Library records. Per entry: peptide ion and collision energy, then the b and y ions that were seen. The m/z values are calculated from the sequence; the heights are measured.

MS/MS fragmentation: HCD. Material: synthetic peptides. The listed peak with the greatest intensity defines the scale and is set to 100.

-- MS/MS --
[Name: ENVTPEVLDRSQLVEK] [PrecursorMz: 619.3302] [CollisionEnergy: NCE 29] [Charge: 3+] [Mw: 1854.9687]
peak_mz	abundance	annotation
147.1128	6	y1
244.0928	13	b2
276.1554	5	y2
343.1612	3	b3
375.2238	2	y3
444.2089	2	b4
544.3090	2	y9²⁺
593.8431	6	y10²⁺
658.3644	5	y11²⁺
706.8908	100	y12²⁺
757.4147	33	y13²⁺
806.9489	12	y14²⁺
859.4996	2	y7
863.9703	2	y15²⁺
1087.6106	3	y9

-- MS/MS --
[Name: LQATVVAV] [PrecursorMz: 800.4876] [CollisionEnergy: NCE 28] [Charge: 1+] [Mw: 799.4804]
peak_mz	abundance	annotation
189.1234	8	y2
242.1499	100	b2
288.1918	13	y3
313.1870	58	b3
387.2602	7	y4
414.2347	53	b4
513.3031	90	b5
559.3450	5	y6
612.3715	45	b6
683.4086	38	b7

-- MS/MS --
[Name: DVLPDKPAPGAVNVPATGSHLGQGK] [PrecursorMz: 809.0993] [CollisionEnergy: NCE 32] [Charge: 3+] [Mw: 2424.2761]
peak_mz	abundance	annotation
204.1343	3	y2
215.1026	45	b2
328.1867	14	b3
389.2143	7	y4
442.7329	4	y9²⁺
478.2514	2	y10²⁺
495.7664	1	b10²⁺
502.2984	8	y5
526.7778	36	y11²⁺
531.2849	6	b11²⁺
576.3120	2	y12²⁺
580.8192	2	b12²⁺
639.3573	6	y6
687.3748	4	b14²⁺
726.3893	3	y7
765.4141	1	b7
783.4108	10	y8
795.4233	3	y17²⁺
836.4512	5	b8
879.4683	2	y19²⁺
884.4584	15	y9
955.4955	11	y10
990.5255	2	b10
1047.5526	6	b22²⁺
1049.5557	5	y22²⁺
1052.5483	100	y11
1061.5626	15	b11
1151.6167	4	y12
1160.6310	7	b12
1265.6597	5	y13
1274.6740	11	b13
1373.7423	4	b14
1589.8395	1	y17

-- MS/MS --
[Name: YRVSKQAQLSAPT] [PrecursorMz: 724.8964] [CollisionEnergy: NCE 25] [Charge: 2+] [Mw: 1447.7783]
peak_mz	abundance	annotation
217.1183	100	y2
288.1554	11	y3
320.1717	3	b2
537.8063	8	b9²⁺
581.3224	8	b10²⁺
616.8409	64	b11²⁺
634.3671	3	b5
665.3673	8	b12²⁺
762.4257	3	b6
961.5214	3	b8
1074.6055	6	b9
1161.6375	6	b10
1232.6746	31	b11

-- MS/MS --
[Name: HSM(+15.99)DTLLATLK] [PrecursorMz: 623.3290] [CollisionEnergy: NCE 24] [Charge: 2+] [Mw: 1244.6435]
peak_mz	abundance	annotation
147.1128	68	y1
225.0982	55	b2
260.1969	28	y2
361.2445	31	y3
407.6918	23	b7²⁺
432.2816	17	y4
443.2104	18	b8²⁺
487.1606	29	b4
493.7342	18	b9²⁺
554.7996	16	y10²⁺
701.2923	22	b6
759.4974	26	y7
814.3763	16	b7
885.4135	39	b8
986.4612	55	b9
1021.5598	73	y9
1099.5452	40	b10
1108.5918	100	y10

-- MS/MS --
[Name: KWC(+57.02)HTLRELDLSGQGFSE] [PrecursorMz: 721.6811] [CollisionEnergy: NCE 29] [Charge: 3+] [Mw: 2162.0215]
peak_mz	abundance	annotation
148.0604	60	y1
235.0925	100	y2
315.1815	2	b2
382.1609	4	y3
439.1823	3	y4
556.2769	5	b8²⁺
612.8190	4	b9²⁺
624.2624	4	y6
670.3324	31	b10²⁺
726.8745	26	b11²⁺
770.3904	23	b12²⁺
798.9012	21	b13²⁺
826.4028	4	b6
862.9305	35	b14²⁺
891.4412	84	b15²⁺
964.9754	29	b16²⁺
1008.4915	7	b17²⁺

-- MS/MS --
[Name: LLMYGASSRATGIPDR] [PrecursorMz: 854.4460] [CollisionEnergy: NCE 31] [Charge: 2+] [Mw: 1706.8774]
peak_mz	abundance	annotation
175.1190	100	y1
227.1754	41	b2
290.1459	2	y2
358.2159	11	b3
387.1987	31	y3
521.2792	3	b4
557.3042	6	y5
565.7993	3	y11²⁺
594.3100	5	y12²⁺
658.3519	6	y6
675.8417	4	y13²⁺
729.3890	12	y7
741.3619	10	y14²⁺
797.9039	4	y15²⁺
979.5030	6	b9
1050.5400	3	b10
1151.5878	3	b11
1208.6093	5	b12
1321.6932	22	b13
1533.7729	43	b15